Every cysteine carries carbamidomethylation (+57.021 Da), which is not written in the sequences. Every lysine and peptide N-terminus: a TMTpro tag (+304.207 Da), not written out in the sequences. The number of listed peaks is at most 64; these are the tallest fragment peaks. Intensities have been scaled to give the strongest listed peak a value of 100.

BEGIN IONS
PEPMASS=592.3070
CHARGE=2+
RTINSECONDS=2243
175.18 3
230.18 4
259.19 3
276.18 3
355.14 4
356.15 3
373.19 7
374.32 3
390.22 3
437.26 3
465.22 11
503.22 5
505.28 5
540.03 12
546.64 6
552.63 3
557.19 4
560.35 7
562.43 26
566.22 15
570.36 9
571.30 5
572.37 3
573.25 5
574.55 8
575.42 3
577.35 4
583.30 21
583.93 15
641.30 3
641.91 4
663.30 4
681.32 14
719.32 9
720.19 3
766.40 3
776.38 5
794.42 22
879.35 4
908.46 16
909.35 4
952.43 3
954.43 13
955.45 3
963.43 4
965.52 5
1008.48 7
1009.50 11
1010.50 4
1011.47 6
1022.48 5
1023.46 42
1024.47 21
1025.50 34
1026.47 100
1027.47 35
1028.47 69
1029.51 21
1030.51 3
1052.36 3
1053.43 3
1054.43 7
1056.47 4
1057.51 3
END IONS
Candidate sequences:
1) CESLNTR: 0.98
Modifications: only the fixed ones
Elemental formula: C41[13C]7H83N13[15N]2O17S
Mass error: +0.6 ppm
Share of listed intensity explained: 25%
Backbone bonds with an ion: 5 of 6
Protein: Kinesin-like protein KIF11 (KIF11, P52732)
Location: 819-825
Ion assignments:
y1	175.18
y2	276.18
y3	390.22
y4	503.22
y6	719.32
b1	465.22
b3	681.32
b4	794.42
b5	908.46
b6	1009.50
y2-NH3	259.19
y3-NH3	373.19
y5-NH3	573.25
b3-H2O	663.30
b4-H2O	776.38
a1	437.26
a2	566.22
a4	766.40
parent-H2O^2	583.30
y6 13C	720.19
b5 13C	909.35
b6 13C	1010.50

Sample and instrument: Taxonomy: Homo sapiens. Proteins were digested with trypsin. Fragmentation by CID; spectra measured on Q Exactive HF. Fragment masses are of low resolution, good to about 0.5 m/z.